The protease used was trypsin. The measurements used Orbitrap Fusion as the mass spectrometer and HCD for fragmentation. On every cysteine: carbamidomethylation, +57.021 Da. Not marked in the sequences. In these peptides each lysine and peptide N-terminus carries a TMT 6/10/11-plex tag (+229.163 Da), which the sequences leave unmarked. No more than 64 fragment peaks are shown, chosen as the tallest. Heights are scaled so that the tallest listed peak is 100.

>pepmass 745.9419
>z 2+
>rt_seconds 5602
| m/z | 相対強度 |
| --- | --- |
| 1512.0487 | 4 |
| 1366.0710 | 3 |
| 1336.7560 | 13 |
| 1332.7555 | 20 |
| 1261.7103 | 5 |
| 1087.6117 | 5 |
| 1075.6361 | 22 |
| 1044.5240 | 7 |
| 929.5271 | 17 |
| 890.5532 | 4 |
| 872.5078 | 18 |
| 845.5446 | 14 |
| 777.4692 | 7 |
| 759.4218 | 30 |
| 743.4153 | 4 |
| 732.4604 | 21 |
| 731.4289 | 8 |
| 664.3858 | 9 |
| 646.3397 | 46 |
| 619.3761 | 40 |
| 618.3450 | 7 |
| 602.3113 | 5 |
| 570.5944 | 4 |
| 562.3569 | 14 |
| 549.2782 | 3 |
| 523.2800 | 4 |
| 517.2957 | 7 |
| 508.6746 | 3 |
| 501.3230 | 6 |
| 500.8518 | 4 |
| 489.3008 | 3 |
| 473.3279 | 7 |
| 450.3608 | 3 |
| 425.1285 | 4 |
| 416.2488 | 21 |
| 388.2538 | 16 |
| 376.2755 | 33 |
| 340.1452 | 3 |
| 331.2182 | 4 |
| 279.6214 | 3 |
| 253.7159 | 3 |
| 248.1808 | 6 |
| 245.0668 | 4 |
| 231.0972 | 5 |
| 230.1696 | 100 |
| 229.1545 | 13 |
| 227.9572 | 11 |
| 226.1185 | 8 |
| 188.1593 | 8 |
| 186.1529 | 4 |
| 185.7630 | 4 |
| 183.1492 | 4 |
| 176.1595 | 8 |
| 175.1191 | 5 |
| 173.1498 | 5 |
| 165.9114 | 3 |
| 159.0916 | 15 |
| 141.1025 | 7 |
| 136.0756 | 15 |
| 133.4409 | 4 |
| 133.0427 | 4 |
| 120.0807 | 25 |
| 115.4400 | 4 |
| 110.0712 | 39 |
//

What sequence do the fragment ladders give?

Converting the precursor at m/z 745.9419 (2+) to neutral mass gives 1489.869 Da.

For the y series, read from the C-terminus and start from water plus a proton (19.018):
y1 376.2755: +357.2577 = K(+229.16)
y2 562.3569: +186.0814 = W
y3 619.3761: +57.0192 = G
y4 732.4604: +113.0843 = L/I
y5 845.5446: +113.0842 = L/I
y7 1075.6361: +230.0915 = a gap that fits E + T, or M + V (order open)
The last y ion falls 415.24 short of MH+, which corresponds to W with the terminal +229.16

The b series goes from the N-terminus, and its starting value is a proton (1.007):
b1 416.2488: +415.2415 = W with the terminal +229.16
b2 517.2957: +101.0469 = T
b3 646.3397: +129.0440 = E
b4 759.4218: +113.0821 = L/I
b5 872.5078: +113.0860 = L/I
b6 929.5271: +57.0193 = G
What remains between the final b ion and the whole peptide (MH+, less water)? 543.34 = a gap that fits K(+229.16) + W (order open)

The peptide assignment is WTELLGWK, for which the calculated mass is 1489.870 Da. These steps cannot tell L from I.

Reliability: 99%
What each peak is: 376.2755: y1, 562.3569: y2, 619.3761: y3, 732.4604: y4, 845.5446: y5, 1075.6361: y7, 416.2488: b1, 517.2957: b2, 646.3397: b3, 759.4218: b4, 872.5078: b5, 929.5271: b6, 388.2538: a1, 489.3008: a2, 618.3450: a3, 731.4289: a4, 231.0972: int(TE), 159.0916: imm. W, 230.1696: cleaved tag